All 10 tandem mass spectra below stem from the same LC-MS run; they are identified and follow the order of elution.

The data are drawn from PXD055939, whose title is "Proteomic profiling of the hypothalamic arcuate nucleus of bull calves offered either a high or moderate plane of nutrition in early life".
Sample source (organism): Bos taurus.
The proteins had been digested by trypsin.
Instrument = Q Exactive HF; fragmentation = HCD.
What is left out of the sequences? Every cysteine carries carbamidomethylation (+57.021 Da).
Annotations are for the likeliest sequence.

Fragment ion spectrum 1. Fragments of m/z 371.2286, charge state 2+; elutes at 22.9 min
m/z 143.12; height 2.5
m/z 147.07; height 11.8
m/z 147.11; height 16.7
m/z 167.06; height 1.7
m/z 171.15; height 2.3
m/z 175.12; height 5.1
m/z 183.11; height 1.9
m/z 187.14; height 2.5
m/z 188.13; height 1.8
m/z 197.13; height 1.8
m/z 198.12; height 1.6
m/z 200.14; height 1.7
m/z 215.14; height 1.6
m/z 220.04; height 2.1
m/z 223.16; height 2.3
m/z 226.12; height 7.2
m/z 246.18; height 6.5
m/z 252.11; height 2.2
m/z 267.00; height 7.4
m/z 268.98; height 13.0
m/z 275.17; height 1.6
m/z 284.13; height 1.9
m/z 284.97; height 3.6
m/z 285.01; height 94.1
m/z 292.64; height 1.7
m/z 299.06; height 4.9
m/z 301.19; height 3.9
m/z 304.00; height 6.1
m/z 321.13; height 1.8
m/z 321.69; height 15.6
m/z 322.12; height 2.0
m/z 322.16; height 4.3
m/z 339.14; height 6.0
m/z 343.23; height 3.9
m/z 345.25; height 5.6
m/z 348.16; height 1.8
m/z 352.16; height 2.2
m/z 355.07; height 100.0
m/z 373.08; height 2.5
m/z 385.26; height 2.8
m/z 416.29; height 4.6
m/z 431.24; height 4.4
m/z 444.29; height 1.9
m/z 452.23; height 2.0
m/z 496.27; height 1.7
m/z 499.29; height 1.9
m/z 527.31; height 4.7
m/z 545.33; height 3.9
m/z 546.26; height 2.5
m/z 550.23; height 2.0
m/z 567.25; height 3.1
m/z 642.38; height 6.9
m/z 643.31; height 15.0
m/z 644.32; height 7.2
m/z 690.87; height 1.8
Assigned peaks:
| m/z | ion |
|---|---|
| 147.11 | y1 |
| 246.18 | y2 |
| 343.23 | y3 |
| 444.29 | y4 |
| 545.33 | y5 |
| 642.38 | y6 |
| 321.69 | y6²⁺ |
| 197.13 | b2 |
| 496.27 | b5 |
Candidates, best first:
* VPTTPVK, probability 0.90
Precursor error: -0.8 ppm | Explained intensity: 14% | Bond coverage: 6 of 6 | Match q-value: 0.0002

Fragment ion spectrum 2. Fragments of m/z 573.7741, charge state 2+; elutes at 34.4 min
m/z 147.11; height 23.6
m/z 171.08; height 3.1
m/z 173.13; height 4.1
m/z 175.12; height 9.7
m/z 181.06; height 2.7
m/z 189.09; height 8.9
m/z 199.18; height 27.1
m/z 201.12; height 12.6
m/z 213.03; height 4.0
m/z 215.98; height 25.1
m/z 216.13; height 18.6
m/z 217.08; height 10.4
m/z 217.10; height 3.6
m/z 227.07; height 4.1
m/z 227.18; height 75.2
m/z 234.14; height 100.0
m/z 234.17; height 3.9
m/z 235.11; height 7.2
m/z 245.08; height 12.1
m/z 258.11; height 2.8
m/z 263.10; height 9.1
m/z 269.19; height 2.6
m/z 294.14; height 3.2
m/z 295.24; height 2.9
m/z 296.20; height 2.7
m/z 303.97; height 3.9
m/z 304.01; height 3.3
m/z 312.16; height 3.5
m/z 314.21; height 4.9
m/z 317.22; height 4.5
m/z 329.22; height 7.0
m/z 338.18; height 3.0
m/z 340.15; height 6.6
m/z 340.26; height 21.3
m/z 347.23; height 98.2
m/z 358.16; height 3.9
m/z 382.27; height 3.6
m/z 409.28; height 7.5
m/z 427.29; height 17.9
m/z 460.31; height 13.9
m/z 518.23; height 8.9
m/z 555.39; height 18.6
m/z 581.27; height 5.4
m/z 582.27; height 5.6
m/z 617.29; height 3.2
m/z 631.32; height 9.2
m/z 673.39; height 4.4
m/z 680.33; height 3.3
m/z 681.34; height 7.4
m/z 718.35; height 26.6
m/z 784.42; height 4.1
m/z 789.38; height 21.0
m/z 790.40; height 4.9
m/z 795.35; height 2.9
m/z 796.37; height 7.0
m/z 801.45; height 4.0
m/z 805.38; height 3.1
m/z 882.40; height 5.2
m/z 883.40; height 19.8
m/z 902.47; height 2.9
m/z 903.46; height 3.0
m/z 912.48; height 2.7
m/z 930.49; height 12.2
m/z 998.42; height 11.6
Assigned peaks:
| m/z | ion |
|---|---|
| 175.12 | y1 |
| 518.23 | y4 |
| 631.32 | y5 |
| 718.35 | y6 |
| 789.38 | y7 |
| 902.47 | y8 |
| 245.08 | b2 |
| 358.16 | b3 |
| 227.07 | b2-H2O |
| 340.15 | b3-H2O |
| 217.08 | a2 |
Candidates, best first:
* EDLASLNNDR, probability 0.90
Precursor error: +2.1 ppm | Explained intensity: 15% | Bond coverage: 6 of 9 | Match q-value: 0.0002

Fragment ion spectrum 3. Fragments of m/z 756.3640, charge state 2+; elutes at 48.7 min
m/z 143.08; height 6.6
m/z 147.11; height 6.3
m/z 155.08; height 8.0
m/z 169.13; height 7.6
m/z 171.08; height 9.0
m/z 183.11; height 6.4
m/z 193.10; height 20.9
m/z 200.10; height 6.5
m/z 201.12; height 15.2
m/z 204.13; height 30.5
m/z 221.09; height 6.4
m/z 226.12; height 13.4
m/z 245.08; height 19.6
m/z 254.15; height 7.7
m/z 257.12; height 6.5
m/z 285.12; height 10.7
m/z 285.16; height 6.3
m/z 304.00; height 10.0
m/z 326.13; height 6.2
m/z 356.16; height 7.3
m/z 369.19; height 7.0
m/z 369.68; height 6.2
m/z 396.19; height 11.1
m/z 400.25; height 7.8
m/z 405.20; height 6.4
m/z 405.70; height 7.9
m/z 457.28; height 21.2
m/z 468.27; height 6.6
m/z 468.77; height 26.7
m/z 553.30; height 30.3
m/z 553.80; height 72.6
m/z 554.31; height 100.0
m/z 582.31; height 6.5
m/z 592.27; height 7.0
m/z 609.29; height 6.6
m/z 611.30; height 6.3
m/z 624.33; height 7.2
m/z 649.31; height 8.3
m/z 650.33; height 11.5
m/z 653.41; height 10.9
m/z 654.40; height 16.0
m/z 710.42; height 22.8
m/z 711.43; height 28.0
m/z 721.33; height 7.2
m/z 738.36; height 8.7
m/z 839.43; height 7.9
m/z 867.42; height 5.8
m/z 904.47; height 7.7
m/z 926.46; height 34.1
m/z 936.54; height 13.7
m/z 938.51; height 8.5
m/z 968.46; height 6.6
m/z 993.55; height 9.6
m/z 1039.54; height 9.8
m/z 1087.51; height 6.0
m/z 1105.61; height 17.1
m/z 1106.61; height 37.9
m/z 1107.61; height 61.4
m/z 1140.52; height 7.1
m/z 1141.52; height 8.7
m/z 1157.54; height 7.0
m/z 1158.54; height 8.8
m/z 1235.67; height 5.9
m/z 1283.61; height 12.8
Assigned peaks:
| m/z | ion |
|---|---|
| 147.11 | y1 |
| 624.33 | y5 |
| 839.43 | y7 |
| 926.46 | y8 |
| 1039.54 | y9 |
| 1283.61 | y11 |
| 326.13 | b3-H2O |
| 201.12 | a2 |
Candidates, best first:
* EVDELSQSFQTTK, probability 0.90
Precursor error: -1.1 ppm | Explained intensity: 11% | Bond coverage: 6 of 12 | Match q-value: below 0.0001

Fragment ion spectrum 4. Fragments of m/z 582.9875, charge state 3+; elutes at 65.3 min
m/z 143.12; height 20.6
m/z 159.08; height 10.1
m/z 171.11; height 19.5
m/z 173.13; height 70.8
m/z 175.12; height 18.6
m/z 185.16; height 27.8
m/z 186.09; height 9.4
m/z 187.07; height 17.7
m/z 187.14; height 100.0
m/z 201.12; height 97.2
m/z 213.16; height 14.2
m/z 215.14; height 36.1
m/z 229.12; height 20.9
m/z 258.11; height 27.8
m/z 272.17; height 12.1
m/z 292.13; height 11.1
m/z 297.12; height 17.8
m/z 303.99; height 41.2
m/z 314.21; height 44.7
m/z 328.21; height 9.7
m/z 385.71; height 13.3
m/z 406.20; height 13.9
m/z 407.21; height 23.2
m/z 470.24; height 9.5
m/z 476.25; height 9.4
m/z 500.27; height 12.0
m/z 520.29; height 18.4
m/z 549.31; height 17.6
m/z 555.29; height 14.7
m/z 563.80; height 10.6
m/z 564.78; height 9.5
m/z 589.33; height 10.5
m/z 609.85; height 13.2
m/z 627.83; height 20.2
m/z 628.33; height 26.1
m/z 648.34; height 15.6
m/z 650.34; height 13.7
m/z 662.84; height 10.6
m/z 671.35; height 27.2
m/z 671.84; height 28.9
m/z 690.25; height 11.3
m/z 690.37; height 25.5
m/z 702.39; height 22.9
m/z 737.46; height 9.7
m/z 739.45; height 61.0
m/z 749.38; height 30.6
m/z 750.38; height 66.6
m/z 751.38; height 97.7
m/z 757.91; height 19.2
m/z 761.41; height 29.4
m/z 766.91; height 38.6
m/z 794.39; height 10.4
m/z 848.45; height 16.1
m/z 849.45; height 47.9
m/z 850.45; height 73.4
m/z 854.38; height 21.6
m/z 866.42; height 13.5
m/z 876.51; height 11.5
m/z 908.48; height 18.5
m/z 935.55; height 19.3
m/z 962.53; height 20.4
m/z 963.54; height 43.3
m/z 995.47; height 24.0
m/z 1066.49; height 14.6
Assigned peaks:
| m/z | ion |
|---|---|
| 175.12 | y1 |
| 272.17 | y2 |
| 739.45 | y7 |
| 876.51 | y8 |
| 609.85 | y11²⁺ |
| 702.39 | y13²⁺ |
| 766.91 | y14²⁺ |
| 215.14 | b2 |
| 757.91 | y14-H2O²⁺ |
| 187.14 | a2 |
Candidates, best first:
* TLEGQLTQHPGLSIPR, probability 0.90
Precursor error: -1.0 ppm | Explained intensity: 20% | Bond coverage: 7 of 15 | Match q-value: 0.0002

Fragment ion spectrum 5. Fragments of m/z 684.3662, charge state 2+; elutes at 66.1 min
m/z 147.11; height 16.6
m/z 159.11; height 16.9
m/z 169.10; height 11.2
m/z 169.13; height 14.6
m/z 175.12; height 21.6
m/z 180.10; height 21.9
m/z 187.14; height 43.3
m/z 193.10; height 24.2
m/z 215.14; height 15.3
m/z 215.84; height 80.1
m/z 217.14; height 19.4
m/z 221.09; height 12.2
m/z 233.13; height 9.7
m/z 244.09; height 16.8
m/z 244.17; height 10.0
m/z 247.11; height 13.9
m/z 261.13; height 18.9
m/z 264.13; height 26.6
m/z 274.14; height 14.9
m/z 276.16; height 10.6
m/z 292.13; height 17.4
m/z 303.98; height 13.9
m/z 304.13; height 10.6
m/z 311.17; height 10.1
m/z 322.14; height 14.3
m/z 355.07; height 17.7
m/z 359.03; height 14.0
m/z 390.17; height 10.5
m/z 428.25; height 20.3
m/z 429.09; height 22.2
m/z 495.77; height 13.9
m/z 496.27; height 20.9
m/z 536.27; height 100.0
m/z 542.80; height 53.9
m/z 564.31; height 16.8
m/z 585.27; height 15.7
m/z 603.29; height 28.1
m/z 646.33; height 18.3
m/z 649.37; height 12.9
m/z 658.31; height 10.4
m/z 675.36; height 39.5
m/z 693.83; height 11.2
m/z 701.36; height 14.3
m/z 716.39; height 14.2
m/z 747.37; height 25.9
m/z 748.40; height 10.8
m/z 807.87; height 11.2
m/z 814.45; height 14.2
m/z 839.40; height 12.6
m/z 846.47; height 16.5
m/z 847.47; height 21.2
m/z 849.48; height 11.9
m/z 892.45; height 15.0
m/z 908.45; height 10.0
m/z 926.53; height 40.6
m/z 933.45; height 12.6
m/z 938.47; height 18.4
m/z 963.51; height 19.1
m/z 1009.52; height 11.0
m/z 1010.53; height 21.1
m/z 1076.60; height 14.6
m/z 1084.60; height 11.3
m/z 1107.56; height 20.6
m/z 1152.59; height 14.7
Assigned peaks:
| m/z | ion |
|---|---|
| 147.11 | y1 |
| 276.16 | y2 |
| 536.27 | y4 |
| 649.37 | y5 |
| 849.48 | y7 |
| 963.51 | y8 |
| 1076.60 | y9 |
| 292.13 | b2 |
| 701.36 | b6-H2O |
| 814.45 | b7-H2O |
| 264.13 | a2 |
| 675.36 | parent-H2O²⁺ |
| 428.25 | int LNTV |
Candidates, best first:
* QYLNTVIPYEK, probability 0.99
Precursor error: +3.3 ppm | Explained intensity: 25% | Bond coverage: 7 of 10 | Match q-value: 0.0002

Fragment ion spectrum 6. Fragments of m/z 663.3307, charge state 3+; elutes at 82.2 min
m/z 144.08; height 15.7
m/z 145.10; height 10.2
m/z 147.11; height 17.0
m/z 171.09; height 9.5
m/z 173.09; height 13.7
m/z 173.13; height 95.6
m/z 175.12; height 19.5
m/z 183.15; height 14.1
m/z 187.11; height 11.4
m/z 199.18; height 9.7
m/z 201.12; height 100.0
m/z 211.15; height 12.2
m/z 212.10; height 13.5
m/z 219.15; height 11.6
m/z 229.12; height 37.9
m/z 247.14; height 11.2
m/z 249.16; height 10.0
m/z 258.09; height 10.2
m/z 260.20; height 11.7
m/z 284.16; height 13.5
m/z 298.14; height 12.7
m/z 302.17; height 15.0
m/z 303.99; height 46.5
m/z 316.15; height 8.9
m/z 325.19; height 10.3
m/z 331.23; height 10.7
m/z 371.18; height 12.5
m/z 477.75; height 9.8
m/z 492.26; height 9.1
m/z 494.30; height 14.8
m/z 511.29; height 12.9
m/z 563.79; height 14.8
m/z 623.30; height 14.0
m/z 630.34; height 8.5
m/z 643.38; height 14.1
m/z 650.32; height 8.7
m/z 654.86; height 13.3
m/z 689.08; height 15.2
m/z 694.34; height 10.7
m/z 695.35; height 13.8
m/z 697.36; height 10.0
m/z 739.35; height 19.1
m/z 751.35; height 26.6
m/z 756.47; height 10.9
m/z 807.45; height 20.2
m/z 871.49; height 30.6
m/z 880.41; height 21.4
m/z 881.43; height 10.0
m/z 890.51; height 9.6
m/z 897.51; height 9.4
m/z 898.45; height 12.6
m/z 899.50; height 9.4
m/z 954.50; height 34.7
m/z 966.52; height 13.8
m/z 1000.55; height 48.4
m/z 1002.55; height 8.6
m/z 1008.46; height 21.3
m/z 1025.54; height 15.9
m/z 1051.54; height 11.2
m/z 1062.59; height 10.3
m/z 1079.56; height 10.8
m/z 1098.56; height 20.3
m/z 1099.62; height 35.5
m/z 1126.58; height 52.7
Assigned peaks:
| m/z | ion |
|---|---|
| 175.12 | y1 |
| 492.26 | y4 |
| 623.30 | y5 |
| 694.34 | y6 |
| 751.35 | y7 |
| 880.41 | y8 |
| 1008.46 | y9 |
| 739.35 | y13²⁺ |
| 187.11 | b2 |
| 284.16 | b3 |
| 511.29 | b5 |
| 630.34 | y6-CH4SO |
Candidates, best first:
* VSPNLPCIVQEGAMVM[Oxidation]AR, probability 0.85
Precursor error: +0.7 ppm | Explained intensity: 16% | Bond coverage: 10 of 17 | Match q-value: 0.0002

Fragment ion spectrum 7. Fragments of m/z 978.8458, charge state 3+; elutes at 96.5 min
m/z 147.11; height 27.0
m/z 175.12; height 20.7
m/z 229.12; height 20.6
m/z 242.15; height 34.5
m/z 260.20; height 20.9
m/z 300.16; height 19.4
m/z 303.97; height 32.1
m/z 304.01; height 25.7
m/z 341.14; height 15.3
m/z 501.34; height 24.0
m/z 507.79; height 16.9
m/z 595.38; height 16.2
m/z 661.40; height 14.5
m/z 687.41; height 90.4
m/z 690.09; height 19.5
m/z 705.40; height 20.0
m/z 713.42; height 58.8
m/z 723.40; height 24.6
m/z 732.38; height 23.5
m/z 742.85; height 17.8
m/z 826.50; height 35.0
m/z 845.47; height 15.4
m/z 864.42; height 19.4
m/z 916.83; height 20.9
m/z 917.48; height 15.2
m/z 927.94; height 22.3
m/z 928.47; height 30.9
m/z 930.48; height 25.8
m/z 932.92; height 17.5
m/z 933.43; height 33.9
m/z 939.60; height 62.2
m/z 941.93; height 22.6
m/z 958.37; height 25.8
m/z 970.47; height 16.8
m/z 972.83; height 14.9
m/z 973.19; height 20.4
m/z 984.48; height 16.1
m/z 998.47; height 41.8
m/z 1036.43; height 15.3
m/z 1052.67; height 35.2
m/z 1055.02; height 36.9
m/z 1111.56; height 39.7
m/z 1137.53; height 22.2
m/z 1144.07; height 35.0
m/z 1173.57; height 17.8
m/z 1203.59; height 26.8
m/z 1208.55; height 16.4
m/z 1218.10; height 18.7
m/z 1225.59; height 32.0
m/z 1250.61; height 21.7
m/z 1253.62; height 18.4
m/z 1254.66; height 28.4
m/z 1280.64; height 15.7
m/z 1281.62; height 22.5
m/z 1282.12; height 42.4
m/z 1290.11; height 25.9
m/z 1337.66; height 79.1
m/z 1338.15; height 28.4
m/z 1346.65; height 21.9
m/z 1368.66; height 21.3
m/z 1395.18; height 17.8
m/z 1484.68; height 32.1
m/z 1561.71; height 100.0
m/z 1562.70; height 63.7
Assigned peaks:
| m/z | ion |
|---|---|
| 147.11 | y1 |
| 260.20 | y2 |
| 501.34 | y4 |
| 713.42 | y6 |
| 826.50 | y7 |
| 939.60 | y8 |
| 1052.67 | y9 |
| 595.38 | y10²⁺ |
| 687.41 | y12²⁺ |
| 300.16 | b3 |
| 1561.71 | b14 |
| 941.93 | b17²⁺ |
| 998.47 | b18²⁺ |
| 1055.02 | b19²⁺ |
| 1111.56 | b20²⁺ |
| 1281.62 | b23²⁺ |
| 932.92 | b17-H2O²⁺ |
| 933.43 | b17-NH3²⁺ |
| 972.83 | parent-H2O³⁺ |
| 229.12 | int DL |
| 242.15 | int QI |
| 341.14 | int PDQ |
| 661.40 | int PSHLLL |
| 1282.12 | b23²⁺+i |
Candidates, best first:
* ADLESESFRPNLSDPSHLLLPDQIIK, probability 0.90
Precursor error: +0.7 ppm | Explained intensity: 46% | Bond coverage: 11 of 25 | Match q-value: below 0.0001

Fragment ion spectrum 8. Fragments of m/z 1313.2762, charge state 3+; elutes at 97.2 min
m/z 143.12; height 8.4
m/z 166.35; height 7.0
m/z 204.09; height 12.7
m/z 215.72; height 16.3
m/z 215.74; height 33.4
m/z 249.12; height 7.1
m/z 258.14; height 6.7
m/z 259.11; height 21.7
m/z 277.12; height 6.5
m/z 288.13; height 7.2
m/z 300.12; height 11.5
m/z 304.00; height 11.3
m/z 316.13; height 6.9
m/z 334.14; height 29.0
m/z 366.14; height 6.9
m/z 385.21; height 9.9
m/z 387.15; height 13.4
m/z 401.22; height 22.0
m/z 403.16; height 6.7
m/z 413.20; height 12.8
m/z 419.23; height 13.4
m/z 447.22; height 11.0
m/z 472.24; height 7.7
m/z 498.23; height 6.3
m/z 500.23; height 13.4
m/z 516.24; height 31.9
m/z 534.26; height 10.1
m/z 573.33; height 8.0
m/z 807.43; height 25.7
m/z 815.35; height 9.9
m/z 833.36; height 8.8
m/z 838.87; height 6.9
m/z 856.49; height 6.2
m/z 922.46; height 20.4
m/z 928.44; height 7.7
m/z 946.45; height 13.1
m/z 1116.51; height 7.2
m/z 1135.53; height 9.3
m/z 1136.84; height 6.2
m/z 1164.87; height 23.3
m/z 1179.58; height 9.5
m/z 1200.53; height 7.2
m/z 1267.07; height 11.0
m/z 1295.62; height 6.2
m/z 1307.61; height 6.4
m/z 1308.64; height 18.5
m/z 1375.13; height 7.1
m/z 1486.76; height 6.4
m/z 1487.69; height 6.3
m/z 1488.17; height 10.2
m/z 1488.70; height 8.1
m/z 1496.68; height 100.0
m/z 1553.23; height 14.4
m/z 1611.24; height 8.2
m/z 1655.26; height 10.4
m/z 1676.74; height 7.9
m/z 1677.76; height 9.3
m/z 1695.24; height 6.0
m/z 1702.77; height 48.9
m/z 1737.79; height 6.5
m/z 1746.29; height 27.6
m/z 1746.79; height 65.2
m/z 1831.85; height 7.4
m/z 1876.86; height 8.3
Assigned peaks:
| m/z | ion |
|---|---|
| 573.33 | y5 |
| 807.43 | y7 |
| 922.46 | y8 |
| 1676.74 | y14 |
| 838.87 | y14²⁺ |
| 1876.86 | y16 |
| 1267.07 | y23²⁺ |
| 1496.68 | y27²⁺ |
| 1553.23 | y28²⁺ |
| 1702.77 | y31²⁺ |
| 1746.29 | y32²⁺ |
| 277.12 | b2 |
| 334.14 | b3 |
| 447.22 | b4 |
| 534.26 | b5 |
| 833.36 | b8 |
| 946.45 | b9 |
| 1831.85 | b34²⁺ |
| 1487.69 | y27-H2O²⁺ |
| 1488.17 | y27-NH3²⁺ |
| 1737.79 | y32-NH3²⁺ |
| 259.11 | b2-H2O |
| 316.13 | b3-H2O |
| 516.24 | b5-H2O |
| 815.35 | b8-H2O |
| 928.44 | b9-H2O |
| 249.12 | a2 |
| 419.23 | a4 |
| 1307.61 | parent-NH3³⁺ |
| 258.14 | int GIS |
| 300.12 | int PSD |
| 385.21 | int ISPS |
| 387.15 | int SPSD |
| 413.20 | int PSDI |
| 1746.79 | y32²⁺+i |
Candidates, best first:
* EFGISPSDIPFSQGSGSRPDLSPSYEYDDFSPSITR, probability 0.90
Precursor error: +2.6 ppm | Explained intensity: 67% | Bond coverage: 13 of 35 | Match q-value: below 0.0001

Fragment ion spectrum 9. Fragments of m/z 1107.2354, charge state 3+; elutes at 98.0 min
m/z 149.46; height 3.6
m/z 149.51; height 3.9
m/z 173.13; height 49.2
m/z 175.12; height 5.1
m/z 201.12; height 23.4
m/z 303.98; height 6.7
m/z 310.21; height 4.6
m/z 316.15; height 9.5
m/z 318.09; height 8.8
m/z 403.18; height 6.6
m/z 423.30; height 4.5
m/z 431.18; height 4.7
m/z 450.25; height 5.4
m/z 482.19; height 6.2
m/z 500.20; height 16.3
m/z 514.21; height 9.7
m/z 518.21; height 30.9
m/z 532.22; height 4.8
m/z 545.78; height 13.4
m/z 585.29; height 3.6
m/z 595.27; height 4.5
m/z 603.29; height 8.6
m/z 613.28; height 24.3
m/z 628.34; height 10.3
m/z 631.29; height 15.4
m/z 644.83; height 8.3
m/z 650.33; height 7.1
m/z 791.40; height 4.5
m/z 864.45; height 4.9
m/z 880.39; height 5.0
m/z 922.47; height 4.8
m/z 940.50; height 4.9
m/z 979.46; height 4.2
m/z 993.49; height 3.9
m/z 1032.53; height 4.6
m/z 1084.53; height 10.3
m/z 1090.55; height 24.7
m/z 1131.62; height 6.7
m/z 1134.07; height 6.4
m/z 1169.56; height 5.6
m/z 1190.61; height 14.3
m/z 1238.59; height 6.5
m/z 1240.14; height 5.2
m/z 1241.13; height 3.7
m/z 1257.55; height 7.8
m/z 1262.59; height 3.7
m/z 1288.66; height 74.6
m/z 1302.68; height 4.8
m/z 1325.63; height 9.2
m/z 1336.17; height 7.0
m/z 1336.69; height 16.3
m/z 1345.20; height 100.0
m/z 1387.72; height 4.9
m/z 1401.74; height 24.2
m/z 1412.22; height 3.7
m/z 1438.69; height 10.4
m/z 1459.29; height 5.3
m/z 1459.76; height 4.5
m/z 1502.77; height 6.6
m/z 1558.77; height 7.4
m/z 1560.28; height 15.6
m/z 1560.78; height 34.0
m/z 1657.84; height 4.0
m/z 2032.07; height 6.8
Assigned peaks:
| m/z | ion |
|---|---|
| 175.12 | y1 |
| 450.25 | y3 |
| 650.33 | y5 |
| 864.45 | y7 |
| 1090.55 | y9 |
| 545.78 | y9²⁺ |
| 1288.66 | y11 |
| 644.83 | y11²⁺ |
| 1387.72 | y12 |
| 1558.77 | y14 |
| 1657.84 | y15 |
| 1084.53 | y20²⁺ |
| 1134.07 | y21²⁺ |
| 1190.61 | y22²⁺ |
| 1240.14 | y23²⁺ |
| 1345.20 | y25²⁺ |
| 1401.74 | y26²⁺ |
| 1502.77 | y28²⁺ |
| 1560.28 | y29²⁺ |
| 201.12 | b2 |
| 316.15 | b3 |
| 403.18 | b4 |
| 518.21 | b5 |
| 631.29 | b6 |
| 940.50 | b9 |
| 1336.69 | y25-NH3²⁺ |
| 500.20 | b5-H2O |
| 613.28 | b6-H2O |
| 173.13 | a2 |
| 603.29 | a6 |
| 310.21 | int PLV |
| 318.09 | int DSD |
| 423.30 | int IPLV |
| 431.18 | int DSDI |
| 1560.78 | y29²⁺+i |
Candidates, best first:
* TVDSDIPLVLVSGNHDVGNVPTPETIAEFQR, probability 0.99
Precursor error: +3.4 ppm | Explained intensity: 78% | Bond coverage: 18 of 30 | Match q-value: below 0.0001
Probable second peptide in the scan: DLYANTVLSGGTTMYPGIADR (2+), giving y6 628.34, y7 791.40, y12 1238.59, y14 1438.69

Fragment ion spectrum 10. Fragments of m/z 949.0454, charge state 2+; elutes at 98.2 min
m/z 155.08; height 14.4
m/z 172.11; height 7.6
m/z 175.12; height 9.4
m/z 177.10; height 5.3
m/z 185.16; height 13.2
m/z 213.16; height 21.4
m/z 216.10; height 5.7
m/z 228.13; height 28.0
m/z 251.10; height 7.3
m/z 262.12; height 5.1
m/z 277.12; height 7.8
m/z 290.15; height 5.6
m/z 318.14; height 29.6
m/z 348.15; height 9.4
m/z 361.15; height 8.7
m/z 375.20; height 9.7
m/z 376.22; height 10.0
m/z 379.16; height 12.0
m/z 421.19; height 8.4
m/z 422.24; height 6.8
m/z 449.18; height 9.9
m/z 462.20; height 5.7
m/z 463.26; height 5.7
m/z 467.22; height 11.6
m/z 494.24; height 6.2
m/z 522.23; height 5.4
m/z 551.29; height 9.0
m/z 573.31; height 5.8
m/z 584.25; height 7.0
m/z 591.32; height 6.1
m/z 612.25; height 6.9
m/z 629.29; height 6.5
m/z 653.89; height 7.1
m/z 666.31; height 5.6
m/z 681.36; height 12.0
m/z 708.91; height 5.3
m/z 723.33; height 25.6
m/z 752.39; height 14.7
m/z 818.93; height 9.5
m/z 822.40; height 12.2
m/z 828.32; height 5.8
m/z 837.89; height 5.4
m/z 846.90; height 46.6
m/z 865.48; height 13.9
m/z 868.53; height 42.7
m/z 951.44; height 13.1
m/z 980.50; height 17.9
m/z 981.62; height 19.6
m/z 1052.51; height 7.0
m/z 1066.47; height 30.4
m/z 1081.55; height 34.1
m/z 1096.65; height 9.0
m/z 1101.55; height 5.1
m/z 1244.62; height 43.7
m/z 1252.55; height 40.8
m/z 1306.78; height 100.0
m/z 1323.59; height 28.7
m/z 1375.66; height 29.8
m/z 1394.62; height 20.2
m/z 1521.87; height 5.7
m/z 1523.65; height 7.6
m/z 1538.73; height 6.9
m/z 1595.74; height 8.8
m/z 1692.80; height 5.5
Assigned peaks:
| m/z | ion |
|---|---|
| 175.12 | y1 |
| 868.53 | y8 |
| 981.62 | y9 |
| 1096.65 | y10 |
| 1306.78 | y12 |
| 653.89 | y12²⁺ |
| 1521.87 | y14 |
| 213.16 | b2 |
| 376.22 | b3 |
| 463.26 | b4 |
| 591.32 | b5 |
| 708.91 | y13-H2O²⁺ |
| 573.31 | b5-H2O |
| 185.16 | a2 |
| 361.15 | int YSQ-H2O |
| 379.16 | int YSQ |
Candidates, best first:
* LVYSQPLDLPVGVEVIR, probability 0.99
Precursor error: +2.2 ppm | Explained intensity: 30% | Bond coverage: 8 of 16 | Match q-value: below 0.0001
Probable second peptide in the scan: GFPGYMYTDLATIYER (2+), giving y3 467.22, y5 681.36, y6 752.39, y7 865.48, y8 980.50, y9 1081.55, y10 1244.62, y11 1375.66, y12 1538.73, y13 1595.74, y14 1692.80